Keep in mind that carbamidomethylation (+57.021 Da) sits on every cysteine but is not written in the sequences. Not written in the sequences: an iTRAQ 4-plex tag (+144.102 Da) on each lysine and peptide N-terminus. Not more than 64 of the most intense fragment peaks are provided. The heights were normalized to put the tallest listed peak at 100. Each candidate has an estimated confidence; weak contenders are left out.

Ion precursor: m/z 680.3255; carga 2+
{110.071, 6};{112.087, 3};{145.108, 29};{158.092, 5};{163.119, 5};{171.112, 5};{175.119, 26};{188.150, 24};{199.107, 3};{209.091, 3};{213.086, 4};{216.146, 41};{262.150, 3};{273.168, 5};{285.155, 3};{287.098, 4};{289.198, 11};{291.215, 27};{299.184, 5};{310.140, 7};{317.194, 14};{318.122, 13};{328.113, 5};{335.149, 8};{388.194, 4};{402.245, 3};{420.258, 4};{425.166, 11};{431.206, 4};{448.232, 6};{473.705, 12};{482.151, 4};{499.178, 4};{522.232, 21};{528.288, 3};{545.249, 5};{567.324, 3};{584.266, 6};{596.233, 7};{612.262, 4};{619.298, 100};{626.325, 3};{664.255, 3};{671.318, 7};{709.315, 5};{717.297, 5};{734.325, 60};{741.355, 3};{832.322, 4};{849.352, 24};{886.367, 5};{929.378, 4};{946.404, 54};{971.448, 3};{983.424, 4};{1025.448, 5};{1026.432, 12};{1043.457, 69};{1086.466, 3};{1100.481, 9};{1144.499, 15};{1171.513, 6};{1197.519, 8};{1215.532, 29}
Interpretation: ATPPDDGNLCR
Chance of being right: 99%
Elemental formula: C52[13C]3H90N17[15N]O20S
Calculated mass: 1358.6370 Da
Mass error: -0.4 ppm
Intensity explained: 81%
Protein's organism: Mus musculus
Observed mass: 1358.636 Da
Stretches of unproven order: G7-N8
Assignments: {"112.09": "imm R-NH3", "145.11": "whole tag", "158.09": "y1-NH3", "171.11": "int(TP-CO)", "175.12": "y1", "188.15": "a1", "199.11": "int(TP)", "213.09": "int(PD)", "216.15": "b1", "285.16": "int(GNL)", "287.10": "int(DGN)", "289.20": "a2", "299.18": "b2-H2O", "310.14": "int(PPD)", "317.19": "b2", "318.12": "y2-NH3", "328.11": "int(PDD)", "335.15": "y2", "425.17": "int(PPDD)", "431.21": "y3-NH3", "448.23": "y3", "473.71": "y8++", "499.18": "int(PDDGN)", "522.23": "y9++", "545.25": "y4-NH3", "596.23": "int(PPDDGN)", "612.26": "int(PDDGNL)", "619.30": "y5", "626.33": "b5", "671.32": "precursor-H2O++", "717.30": "y6-NH3", "734.33": "y6", "741.36": "b6", "832.32": "y7-NH3", "849.35": "y7", "929.38": "y8-NH3", "946.40": "y8", "1025.45": "y9-H2O", "1026.43": "y9-NH3", "1043.46": "y9", "1144.50": "y10"}

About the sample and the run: This one is from Mus musculus. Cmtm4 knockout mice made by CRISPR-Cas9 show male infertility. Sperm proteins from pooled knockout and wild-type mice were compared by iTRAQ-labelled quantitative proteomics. Conditions of this sample: material: sperm; itraq mix: Cmtm4 knockout and wild type. Digestion enzyme: trypsin. Analysis was carried out on Q Exactive.